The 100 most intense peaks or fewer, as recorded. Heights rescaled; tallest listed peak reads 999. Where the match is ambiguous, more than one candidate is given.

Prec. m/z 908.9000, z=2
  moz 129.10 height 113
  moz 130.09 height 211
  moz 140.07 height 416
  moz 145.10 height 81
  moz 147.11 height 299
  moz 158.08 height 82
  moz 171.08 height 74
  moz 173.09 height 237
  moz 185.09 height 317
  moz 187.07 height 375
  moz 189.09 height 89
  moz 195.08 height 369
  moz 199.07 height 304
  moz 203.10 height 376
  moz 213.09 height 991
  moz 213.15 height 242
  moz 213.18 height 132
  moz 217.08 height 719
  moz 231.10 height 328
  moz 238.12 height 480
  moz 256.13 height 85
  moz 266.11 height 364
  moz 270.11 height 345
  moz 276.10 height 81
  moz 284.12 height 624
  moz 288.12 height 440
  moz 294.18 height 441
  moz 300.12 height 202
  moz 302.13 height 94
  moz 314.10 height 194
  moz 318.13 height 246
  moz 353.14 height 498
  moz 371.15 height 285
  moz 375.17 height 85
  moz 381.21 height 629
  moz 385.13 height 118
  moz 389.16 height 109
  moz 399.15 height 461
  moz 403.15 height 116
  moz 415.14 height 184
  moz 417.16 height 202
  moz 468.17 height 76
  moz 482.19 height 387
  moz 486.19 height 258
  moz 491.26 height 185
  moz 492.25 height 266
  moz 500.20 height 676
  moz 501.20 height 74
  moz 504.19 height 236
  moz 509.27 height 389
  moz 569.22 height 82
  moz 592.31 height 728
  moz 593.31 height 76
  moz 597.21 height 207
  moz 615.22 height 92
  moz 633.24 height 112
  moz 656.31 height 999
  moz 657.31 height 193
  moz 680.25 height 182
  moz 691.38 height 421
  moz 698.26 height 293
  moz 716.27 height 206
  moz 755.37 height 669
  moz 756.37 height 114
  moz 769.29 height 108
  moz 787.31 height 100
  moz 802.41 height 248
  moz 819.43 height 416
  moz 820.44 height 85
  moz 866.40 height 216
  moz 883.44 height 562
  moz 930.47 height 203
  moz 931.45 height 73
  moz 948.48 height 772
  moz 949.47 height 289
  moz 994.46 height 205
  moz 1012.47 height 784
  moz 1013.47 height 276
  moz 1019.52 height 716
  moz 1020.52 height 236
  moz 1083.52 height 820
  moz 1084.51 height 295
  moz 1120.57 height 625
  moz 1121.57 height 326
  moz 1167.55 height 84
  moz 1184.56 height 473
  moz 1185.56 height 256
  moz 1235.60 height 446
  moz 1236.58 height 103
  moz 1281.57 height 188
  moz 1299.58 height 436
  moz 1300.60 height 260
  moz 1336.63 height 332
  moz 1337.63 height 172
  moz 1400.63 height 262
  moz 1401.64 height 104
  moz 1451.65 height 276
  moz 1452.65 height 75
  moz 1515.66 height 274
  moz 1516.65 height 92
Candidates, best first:
- ETADTDTAEQVM[+15.9949]QSFK (high)
Mods: oxidation on M12; Elemental formula: C74H117N19O32S; Precursor error: +1.2 ppm; Matched intensity: 77%; Protein: F-actin cross-linking protein (DPMN_090261, A0A9D4KXE1); Organism: Dreissena polymorpha; Residues whose order the peaks leave open: E1-T2
Ion assignments: 147.11 -> y1, 294.18 -> y2, 381.21 -> y3, 509.27 -> y4, 656.31 -> y5, 755.37 -> y6, 883.44 -> y7, 1012.47 -> y8, 1083.52 -> y9, 1184.56 -> y10, 1299.58 -> y11, 1400.63 -> y12, 1515.66 -> y13, 231.10 -> b2, 302.13 -> b3, 417.16 -> b4, 633.24 -> b6, 129.10 -> y1-H2O, 130.09 -> y1-NH3, 491.26 -> y4-H2O, 492.25 -> y4-NH3, 592.31 -> y5-CH4SO, 691.38 -> y6-CH4SO, 819.43 -> y7-CH4SO, 866.40 -> y7-NH3, 948.48 -> y8-CH4SO, 994.46 -> y8-H2O, 1019.52 -> y9-CH4SO, 1120.57 -> y10-CH4SO, 1281.57 -> y11-H2O, 1336.63 -> y12-CH4SO, 1451.65 -> y13-CH4SO, 213.09 -> b2-H2O, 284.12 -> b3-H2O, 399.15 -> b4-H2O, 500.20 -> b5-H2O, 615.22 -> b6-H2O, 716.27 -> b7-H2O, 787.31 -> b8-H2O, 203.10 -> a2, 389.16 -> a4, 145.10 -> int TA-CO, 173.09 -> int TA, 187.07 -> int AD, 189.09 -> int DT-CO, 199.07 -> int DT-H2O, 217.08 -> int DT, 270.11 -> int TAD-H2O, 276.10 -> int M[+15.9949]Q, 288.12 -> int TAD, 300.12 -> int TDT-H2O, 318.13 -> int TDT, 375.17 -> int QVM[+15.9949], 403.15 -> int ADTD, 501.20 -> b5-H2O 13C, 593.31 -> y5-CH4SO 13C, 657.31 -> y5 13C, 820.44 -> y7-CH4SO 13C, 949.47 -> y8-CH4SO 13C, 1013.47 -> y8 13C, 1020.52 -> y9-CH4SO 13C, 1084.51 -> y9 13C, 1121.57 -> y10-CH4SO 13C, 1185.56 -> y10 13C, 1300.60 -> y11 13C, 1337.63 -> y12-CH4SO 13C, 1401.64 -> y12 13C, 1452.65 -> y13-CH4SO 13C, 1516.65 -> y13 13C

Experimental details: The sample under study is from Dreissena polymorpha. enzyme=trypsin. Which instrument? Q Exactive HF.